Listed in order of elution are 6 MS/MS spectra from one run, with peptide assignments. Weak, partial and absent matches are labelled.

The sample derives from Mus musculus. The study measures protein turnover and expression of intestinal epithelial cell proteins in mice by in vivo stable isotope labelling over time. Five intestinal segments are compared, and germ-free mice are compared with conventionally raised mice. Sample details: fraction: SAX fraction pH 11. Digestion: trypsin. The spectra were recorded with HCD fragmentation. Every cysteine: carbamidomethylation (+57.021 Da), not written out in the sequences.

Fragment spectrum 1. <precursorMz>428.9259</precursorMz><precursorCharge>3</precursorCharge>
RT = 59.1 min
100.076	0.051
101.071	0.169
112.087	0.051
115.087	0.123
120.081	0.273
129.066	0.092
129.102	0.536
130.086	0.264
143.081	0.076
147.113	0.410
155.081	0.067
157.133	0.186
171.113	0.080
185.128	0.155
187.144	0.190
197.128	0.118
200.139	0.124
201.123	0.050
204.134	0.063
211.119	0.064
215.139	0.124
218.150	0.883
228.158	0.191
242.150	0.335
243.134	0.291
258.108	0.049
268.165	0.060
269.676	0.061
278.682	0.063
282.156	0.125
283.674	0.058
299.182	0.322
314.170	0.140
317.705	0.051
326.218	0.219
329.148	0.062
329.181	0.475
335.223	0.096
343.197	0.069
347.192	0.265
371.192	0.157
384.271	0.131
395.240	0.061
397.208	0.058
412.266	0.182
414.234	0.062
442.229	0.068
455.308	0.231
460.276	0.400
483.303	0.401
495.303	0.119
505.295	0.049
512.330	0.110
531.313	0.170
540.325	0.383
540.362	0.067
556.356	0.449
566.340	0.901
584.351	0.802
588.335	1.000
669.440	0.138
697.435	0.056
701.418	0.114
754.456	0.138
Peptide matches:
* AARLATLGALEAK (99%)
Formula: C56H101N17O17 | Precursor mass error: -0.2 ppm | Explained intensity: 83% | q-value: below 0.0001 | Neutral mass: 1283.756 Da | Order taken from the database: none
Peak identities:
100.076	0.051 "?"
101.071	0.169 "int. GA-CO"
112.087	0.051 "immonium R-NH3"
115.087	0.123 "a2"
120.081	0.273 "?"
129.066	0.092 "int. GA"
129.102	0.536 "y1-H2O"
130.086	0.264 "y1-NH3"
143.081	0.076 "b2"
147.113	0.410 "y1"
155.081	0.067 "?"
157.133	0.186 "int. LA-CO"
171.113	0.080 "int. LG"
185.128	0.155 "int. LA"
187.144	0.190 "int. TL-CO"
197.128	0.118 "int. TL-H2O"
200.139	0.124 "y2-H2O"
201.123	0.050 "y2-NH3"
204.134	0.063 "?"
211.119	0.064 "?"
215.139	0.124 "int. TL"
218.150	0.883 "y2"
228.158	0.191 "?"
242.150	0.335 "int. LGA"
243.134	0.291 "int. LE"
258.108	0.049 "?"
268.165	0.060 "?"
269.676	0.061 "?"
278.682	0.063 "?"
282.156	0.125 "b3-NH3"
283.674	0.058 "b6-H2O++"
299.182	0.322 "b3"
314.170	0.140 "int. ALE"
317.705	0.051 "?"
326.218	0.219 "?"
329.148	0.062 "?"
329.181	0.475 "y3-H2O"
335.223	0.096 "?"
343.197	0.069 "int. ATLG"
347.192	0.265 "y3"
371.192	0.157 "int. GALE"
384.271	0.131 "a4"
395.240	0.061 "b4-NH3"
397.208	0.058 "?"
412.266	0.182 "b4"
414.234	0.062 "?"
442.229	0.068 "?"
455.308	0.231 "a5"
460.276	0.400 "y4"
483.303	0.401 "b5"
495.303	0.119 "?"
505.295	0.049 "?"
512.330	0.110 "?"
531.313	0.170 "y5"
540.325	0.383 "?"
540.362	0.067 "?"
556.356	0.449 "a6"
566.340	0.901 "b6-H2O"
584.351	0.802 "b6"
588.335	1.000 "y6"
669.440	0.138 "a7"
697.435	0.056 "b7"
701.418	0.114 "y7"
754.456	0.138 "b8"

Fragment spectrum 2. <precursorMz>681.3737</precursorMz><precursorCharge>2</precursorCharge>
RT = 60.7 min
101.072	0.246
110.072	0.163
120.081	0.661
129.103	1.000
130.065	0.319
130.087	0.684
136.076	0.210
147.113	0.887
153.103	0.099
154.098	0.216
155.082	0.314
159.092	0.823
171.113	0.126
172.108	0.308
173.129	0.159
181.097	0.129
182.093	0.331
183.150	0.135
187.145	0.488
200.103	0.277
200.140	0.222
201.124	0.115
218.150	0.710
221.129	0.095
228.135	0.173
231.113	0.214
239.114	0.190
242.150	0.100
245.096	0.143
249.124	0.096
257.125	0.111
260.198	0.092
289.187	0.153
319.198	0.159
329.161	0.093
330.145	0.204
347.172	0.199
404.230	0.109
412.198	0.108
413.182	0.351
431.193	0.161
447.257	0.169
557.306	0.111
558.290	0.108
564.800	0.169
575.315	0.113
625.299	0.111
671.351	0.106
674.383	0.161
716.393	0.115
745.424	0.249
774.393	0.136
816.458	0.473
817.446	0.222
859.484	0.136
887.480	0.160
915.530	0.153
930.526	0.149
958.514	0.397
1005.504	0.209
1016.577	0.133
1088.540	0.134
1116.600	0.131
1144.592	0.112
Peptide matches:
* TITCRAAIAWAK (45%)
* TLTCRAAIAWAK (45%)
Neutral mass: 1360.733 Da
Peak identities for the leading candidate:
101.072	0.246 "?"
110.072	0.163 "?"
120.081	0.661 "?"
129.103	1.000 "y1-H2O"
130.065	0.319 "?"
130.087	0.684 "y1-NH3"
136.076	0.210 "?"
147.113	0.887 "y1"
153.103	0.099 "?"
154.098	0.216 "?"
155.082	0.314 "?"
159.092	0.823 "immonium W"
171.113	0.126 "?"
172.108	0.308 "?"
173.129	0.159 "?"
181.097	0.129 "?"
182.093	0.331 "?"
183.150	0.135 "?"
187.145	0.488 "a2"
200.103	0.277 "?"
200.140	0.222 "y2-H2O"
201.124	0.115 "y2-NH3"
218.150	0.710 "y2"
221.129	0.095 "?"
228.135	0.173 "?"
231.113	0.214 "?"
239.114	0.190 "?"
242.150	0.100 "?"
245.096	0.143 "?"
249.124	0.096 "?"
257.125	0.111 "?"
260.198	0.092 "?"
289.187	0.153 "?"
319.198	0.159 "?"
329.161	0.093 "int. AWA"
330.145	0.204 "?"
347.172	0.199 "?"
404.230	0.109 "y3"
412.198	0.108 "?"
413.182	0.351 "?"
431.193	0.161 "?"
447.257	0.169 "?"
557.306	0.111 "?"
558.290	0.108 "?"
564.800	0.169 "?"
575.315	0.113 "?"
625.299	0.111 "?"
671.351	0.106 "?"
674.383	0.161 "?"
716.393	0.115 "?"
745.424	0.249 "?"
774.393	0.136 "b7"
816.458	0.473 "?"
817.446	0.222 "?"
859.484	0.136 "a8"
887.480	0.160 "b8"
915.530	0.153 "?"
930.526	0.149 "a9"
958.514	0.397 "b9"
1005.504	0.209 "?"
1016.577	0.133 "?"
1088.540	0.134 "?"
1116.600	0.131 "a10"
1144.592	0.112 "b10"

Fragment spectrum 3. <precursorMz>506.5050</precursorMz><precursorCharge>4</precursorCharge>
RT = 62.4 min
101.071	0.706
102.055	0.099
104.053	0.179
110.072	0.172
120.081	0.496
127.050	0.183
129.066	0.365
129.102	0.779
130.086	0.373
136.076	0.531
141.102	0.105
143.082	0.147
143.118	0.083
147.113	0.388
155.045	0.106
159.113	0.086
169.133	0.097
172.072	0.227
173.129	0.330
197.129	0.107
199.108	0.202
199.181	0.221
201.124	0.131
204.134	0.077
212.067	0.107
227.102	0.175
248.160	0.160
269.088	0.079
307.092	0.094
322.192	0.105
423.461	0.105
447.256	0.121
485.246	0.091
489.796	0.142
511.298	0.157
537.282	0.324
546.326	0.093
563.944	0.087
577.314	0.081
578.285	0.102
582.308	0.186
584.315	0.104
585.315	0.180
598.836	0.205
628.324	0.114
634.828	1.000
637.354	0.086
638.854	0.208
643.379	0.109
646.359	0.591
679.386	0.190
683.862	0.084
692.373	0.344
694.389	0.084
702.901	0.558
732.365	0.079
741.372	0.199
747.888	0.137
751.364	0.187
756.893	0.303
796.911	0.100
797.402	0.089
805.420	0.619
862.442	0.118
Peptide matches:
* GAGNNPEFEETRRVFATK (90%)
Formula: C87H135N27O29 | Precursor mass error: -0.5 ppm | Explained intensity: 39% | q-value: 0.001 | Neutral mass: 2021.991 Da | Order taken from the database: G1-A2, G3-N4, F8-E10, T11-A16
Peak identities:
101.071	0.706 "a2"
102.055	0.099 "immonium E"
104.053	0.179 "?"
110.072	0.172 "?"
120.081	0.496 "immonium F"
127.050	0.183 "?"
129.066	0.365 "b2"
129.102	0.779 "y1-H2O"
130.086	0.373 "y1-NH3"
136.076	0.531 "?"
141.102	0.105 "?"
143.082	0.147 "?"
143.118	0.083 "?"
147.113	0.388 "y1"
155.045	0.106 "?"
159.113	0.086 "?"
169.133	0.097 "?"
172.072	0.227 "?"
173.129	0.330 "?"
197.129	0.107 "?"
199.108	0.202 "?"
199.181	0.221 "?"
201.124	0.131 "?"
204.134	0.077 "?"
212.067	0.107 "?"
227.102	0.175 "?"
248.160	0.160 "y2"
269.088	0.079 "?"
307.092	0.094 "?"
322.192	0.105 "?"
423.461	0.105 "?"
447.256	0.121 "?"
485.246	0.091 "?"
489.796	0.142 "y8++"
511.298	0.157 "?"
537.282	0.324 "y13+++"
546.326	0.093 "?"
563.944	0.087 "?"
577.314	0.081 "?"
578.285	0.102 "?"
582.308	0.186 "?"
584.315	0.104 "?"
585.315	0.180 "?"
598.836	0.205 "?"
628.324	0.114 "?"
634.828	1.000 "?"
637.354	0.086 "?"
638.854	0.208 "?"
643.379	0.109 "?"
646.359	0.591 "?"
679.386	0.190 "?"
683.862	0.084 "y11-NH3++"
692.373	0.344 "y11++"
694.389	0.084 "?"
702.901	0.558 "?"
732.365	0.079 "?"
741.372	0.199 "?"
747.888	0.137 "y12-H2O++"
751.364	0.187 "?"
756.893	0.303 "y12++"
796.911	0.100 "y13-NH3++"
797.402	0.089 "?"
805.420	0.619 "y13++"
862.442	0.118 "y14++"

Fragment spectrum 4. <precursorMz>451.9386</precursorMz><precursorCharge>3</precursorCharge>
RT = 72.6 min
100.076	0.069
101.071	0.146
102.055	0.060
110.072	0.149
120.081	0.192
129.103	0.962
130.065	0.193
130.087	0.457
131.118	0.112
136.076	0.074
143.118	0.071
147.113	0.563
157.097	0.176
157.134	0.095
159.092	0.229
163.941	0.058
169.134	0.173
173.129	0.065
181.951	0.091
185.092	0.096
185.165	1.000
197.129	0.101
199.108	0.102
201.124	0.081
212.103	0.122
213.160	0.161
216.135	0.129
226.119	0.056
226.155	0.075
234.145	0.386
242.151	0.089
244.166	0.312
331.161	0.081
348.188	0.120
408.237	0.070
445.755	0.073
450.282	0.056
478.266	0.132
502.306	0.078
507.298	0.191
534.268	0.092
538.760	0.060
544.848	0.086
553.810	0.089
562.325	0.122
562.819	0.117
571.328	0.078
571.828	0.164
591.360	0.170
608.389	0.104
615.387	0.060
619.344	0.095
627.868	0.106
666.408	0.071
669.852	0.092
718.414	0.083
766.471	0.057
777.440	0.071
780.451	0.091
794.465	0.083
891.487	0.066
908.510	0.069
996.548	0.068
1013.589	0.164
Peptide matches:
* VIQPRILWNSK (99%)
Formula: C63H104N18O15 | Precursor mass error: +0.8 ppm | Explained intensity: 56% | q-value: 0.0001 | Neutral mass: 1352.794 Da | Order taken from the database: P4-L7
Peak identities:
100.076	0.069 "?"
101.071	0.146 "immonium Q"
102.055	0.060 "?"
110.072	0.149 "?"
120.081	0.192 "?"
129.103	0.962 "y1-H2O"
130.065	0.193 "?"
130.087	0.457 "y1-NH3"
131.118	0.112 "?"
136.076	0.074 "?"
143.118	0.071 "?"
147.113	0.563 "y1"
157.097	0.176 "?"
157.134	0.095 "?"
159.092	0.229 "immonium W"
163.941	0.058 "?"
169.134	0.173 "?"
173.129	0.065 "?"
181.951	0.091 "?"
185.092	0.096 "?"
185.165	1.000 "a2"
197.129	0.101 "?"
199.108	0.102 "?"
201.124	0.081 "?"
212.103	0.122 "?"
213.160	0.161 "b2"
216.135	0.129 "y2-H2O"
226.119	0.056 "int. QP"
226.155	0.075 "?"
234.145	0.386 "y2"
242.151	0.089 "int. IQ"
244.166	0.312 "?"
331.161	0.081 "y3-NH3"
348.188	0.120 "y3"
408.237	0.070 "?"
445.755	0.073 "?"
450.282	0.056 "?"
478.266	0.132 "?"
502.306	0.078 "?"
507.298	0.191 "y8++"
534.268	0.092 "y4"
538.760	0.060 "?"
544.848	0.086 "?"
553.810	0.089 "?"
562.325	0.122 "y9-H2O++"
562.819	0.117 "y9-NH3++"
571.328	0.078 "y9++"
571.828	0.164 "?"
591.360	0.170 "?"
608.389	0.104 "?"
615.387	0.060 "?"
619.344	0.095 "?"
627.868	0.106 "y10++"
666.408	0.071 "int. PRILW"
669.852	0.092 "?"
718.414	0.083 "?"
766.471	0.057 "?"
777.440	0.071 "?"
780.451	0.091 "int. PRILWN"
794.465	0.083 "?"
891.487	0.066 "?"
908.510	0.069 "?"
996.548	0.068 "?"
1013.589	0.164 "y8"

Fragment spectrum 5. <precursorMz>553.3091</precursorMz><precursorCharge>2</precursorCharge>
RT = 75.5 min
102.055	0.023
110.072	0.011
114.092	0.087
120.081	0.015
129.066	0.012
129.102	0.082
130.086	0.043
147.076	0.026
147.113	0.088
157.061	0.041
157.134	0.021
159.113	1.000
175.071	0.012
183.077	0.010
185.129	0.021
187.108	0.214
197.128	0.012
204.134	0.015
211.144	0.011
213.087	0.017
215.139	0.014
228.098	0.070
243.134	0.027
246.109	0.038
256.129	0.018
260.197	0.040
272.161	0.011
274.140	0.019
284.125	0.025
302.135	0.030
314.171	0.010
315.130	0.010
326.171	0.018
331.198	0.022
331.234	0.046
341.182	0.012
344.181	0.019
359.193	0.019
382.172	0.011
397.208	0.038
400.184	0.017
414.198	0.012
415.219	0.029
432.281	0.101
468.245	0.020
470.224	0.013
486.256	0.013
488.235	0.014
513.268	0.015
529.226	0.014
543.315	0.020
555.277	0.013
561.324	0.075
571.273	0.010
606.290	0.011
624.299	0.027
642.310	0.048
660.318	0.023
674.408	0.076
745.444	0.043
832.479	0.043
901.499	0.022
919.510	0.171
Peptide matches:
* SVSSAIETAIK (99%)
Formula: C47H84N12O18 | Precursor mass error: +0.9 ppm | Explained intensity: 83% | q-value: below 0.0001 | Neutral mass: 1104.604 Da | Order taken from the database: S1-V2
Peak identities:
102.055	0.023 "immonium E"
110.072	0.011 "?"
114.092	0.087 "?"
120.081	0.015 "?"
129.066	0.012 "?"
129.102	0.082 "y1-H2O"
130.086	0.043 "y1-NH3"
147.076	0.026 "int. SS-CO"
147.113	0.088 "y1"
157.061	0.041 "int. SS-H2O"
157.134	0.021 "int. AI-CO"
159.113	1.000 "a2"
175.071	0.012 "int. SS"
183.077	0.010 "?"
185.129	0.021 "int. AI"
187.108	0.214 "b2"
197.128	0.012 "?"
204.134	0.015 "?"
211.144	0.011 "?"
213.087	0.017 "?"
215.139	0.014 "int. IE-CO"
228.098	0.070 "int. SSA-H2O"
243.134	0.027 "int. IE"
246.109	0.038 "int. SSA"
256.129	0.018 "b3-H2O"
260.197	0.040 "y2"
272.161	0.011 "y5-H2O++"
274.140	0.019 "b3"
284.125	0.025 "int. ETA-H2O"
302.135	0.030 "int. ETA"
314.171	0.010 "int. AIE"
315.130	0.010 "?"
326.171	0.018 "int. IET-H2O"
331.198	0.022 "?"
331.234	0.046 "y3"
341.182	0.012 "?"
344.181	0.019 "int. IET"
359.193	0.019 "int. SSAI"
382.172	0.011 "?"
397.208	0.038 "?"
400.184	0.017 "?"
414.198	0.012 "b5-H2O"
415.219	0.029 "int. AIET"
432.281	0.101 "y4"
468.245	0.020 "?"
470.224	0.013 "?"
486.256	0.013 "?"
488.235	0.014 "?"
513.268	0.015 "?"
529.226	0.014 "?"
543.315	0.020 "y5-H2O"
555.277	0.013 "?"
561.324	0.075 "y5"
571.273	0.010 "?"
606.290	0.011 "?"
624.299	0.027 "?"
642.310	0.048 "?"
660.318	0.023 "?"
674.408	0.076 "y6"
745.444	0.043 "y7"
832.479	0.043 "y8"
901.499	0.022 "y9-H2O"
919.510	0.171 "y9"

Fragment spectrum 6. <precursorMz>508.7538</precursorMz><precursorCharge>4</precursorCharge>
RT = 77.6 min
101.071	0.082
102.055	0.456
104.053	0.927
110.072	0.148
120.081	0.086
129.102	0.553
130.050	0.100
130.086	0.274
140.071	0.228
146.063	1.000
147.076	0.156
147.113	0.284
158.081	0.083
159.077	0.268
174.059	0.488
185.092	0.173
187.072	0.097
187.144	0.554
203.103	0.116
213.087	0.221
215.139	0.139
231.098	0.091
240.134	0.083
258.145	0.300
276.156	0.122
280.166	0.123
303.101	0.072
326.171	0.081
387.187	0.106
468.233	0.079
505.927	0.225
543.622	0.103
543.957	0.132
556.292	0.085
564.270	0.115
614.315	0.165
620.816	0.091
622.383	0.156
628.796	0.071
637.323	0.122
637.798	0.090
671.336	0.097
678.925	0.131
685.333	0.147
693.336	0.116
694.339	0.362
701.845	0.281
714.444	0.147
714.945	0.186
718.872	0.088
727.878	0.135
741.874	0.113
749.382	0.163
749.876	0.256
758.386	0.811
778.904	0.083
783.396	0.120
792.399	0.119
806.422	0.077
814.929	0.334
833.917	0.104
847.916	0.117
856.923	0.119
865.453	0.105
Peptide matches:
* (+42.01)-METILEQQRRYHEEK (99%)
Formula: C86H138N26O29S | Precursor mass error: +0.8 ppm | Explained intensity: 67% | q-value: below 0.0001 | Neutral mass: 2030.986 Da | Order taken from the database: Q7-H12
Peak identities:
101.071	0.082 "immonium Q"
102.055	0.456 "immonium E"
104.053	0.927 "immonium M"
110.072	0.148 "immonium H"
120.081	0.086 "?"
129.102	0.553 "y1-H2O"
130.050	0.100 "?"
130.086	0.274 "y1-NH3"
140.071	0.228 "?"
146.063	1.000 "a1"
147.076	0.156 "?"
147.113	0.284 "y1"
158.081	0.083 "?"
159.077	0.268 "?"
174.059	0.488 "b1"
185.092	0.173 "?"
187.072	0.097 "?"
187.144	0.554 "int. TI-CO"
203.103	0.116 "y3++"
213.087	0.221 "int. ET-H2O"
215.139	0.139 "int. TI"
231.098	0.091 "int. ET"
240.134	0.083 "?"
258.145	0.300 "y2-H2O"
276.156	0.122 "y2"
280.166	0.123 "?"
303.101	0.072 "b2"
326.171	0.081 "?"
387.187	0.106 "y3-H2O"
468.233	0.079 "y10+++"
505.927	0.225 "y11+++"
543.622	0.103 "y12+++"
543.957	0.132 "y12+++ M+1"
556.292	0.085 "?"
564.270	0.115 "?"
614.315	0.165 "?"
620.816	0.091 "?"
622.383	0.156 "?"
628.796	0.071 "?"
637.323	0.122 "y9++"
637.798	0.090 "?"
671.336	0.097 "?"
678.925	0.131 "?"
685.333	0.147 "?"
693.336	0.116 "y10-NH3++"
694.339	0.362 "?"
701.845	0.281 "y10++"
714.444	0.147 "?"
714.945	0.186 "?"
718.872	0.088 "?"
727.878	0.135 "?"
741.874	0.113 "?"
749.382	0.163 "y11-H2O++"
749.876	0.256 "y11-NH3++"
758.386	0.811 "y11++"
778.904	0.083 "?"
783.396	0.120 "?"
792.399	0.119 "?"
806.422	0.077 "y12-NH3++"
814.929	0.334 "y12++"
833.917	0.104 "?"
847.916	0.117 "?"
856.923	0.119 "?"
865.453	0.105 "y13++"